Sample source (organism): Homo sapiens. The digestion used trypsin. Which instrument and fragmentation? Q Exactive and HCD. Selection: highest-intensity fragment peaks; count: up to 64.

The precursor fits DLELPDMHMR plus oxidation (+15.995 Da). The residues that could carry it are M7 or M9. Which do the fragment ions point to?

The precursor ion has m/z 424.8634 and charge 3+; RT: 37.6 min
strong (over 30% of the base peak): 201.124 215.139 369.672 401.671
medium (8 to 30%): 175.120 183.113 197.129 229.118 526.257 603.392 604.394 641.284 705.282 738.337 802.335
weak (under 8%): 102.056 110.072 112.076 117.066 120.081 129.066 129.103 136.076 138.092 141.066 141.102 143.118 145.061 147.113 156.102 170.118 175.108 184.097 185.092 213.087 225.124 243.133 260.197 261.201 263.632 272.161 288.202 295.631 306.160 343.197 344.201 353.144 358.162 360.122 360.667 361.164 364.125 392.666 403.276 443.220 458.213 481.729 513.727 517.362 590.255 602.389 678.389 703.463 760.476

The position is M7, as in DLELPDM[Oxidation]HMR. The evidence from y(2) at 306.160 and y(3) at 443.220 fits M7 and not M9.

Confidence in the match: 0.99
Peak identities: Imm-E 102.056, Imm-H 110.072, y(1) 175.120, int. PD-CO 185.092, a(2) 201.124, int. PD 213.087, int. LE-CO 215.139, int. LE-H2O 225.124, b(2) 229.118, int. LE 243.133, y(4)-CH4SO^2 263.632, y(4)^2 295.631, y(2) 306.160, y(5)^2 353.144, b(3) 358.162, int. PDM[Oxidation] 360.122, y(6)-CH4SO^2 369.672, y(6)-H2O^2 392.666, y(6)^2 401.671, y(3) 443.220, y(7)^2 458.213, y(8)-H2O^2 513.727, y(4)-CH4SO 526.257, y(4) 590.255, y(5)-CH4SO 641.284, y(5) 705.282, y(6)-CH4SO 738.337, y(6) 802.335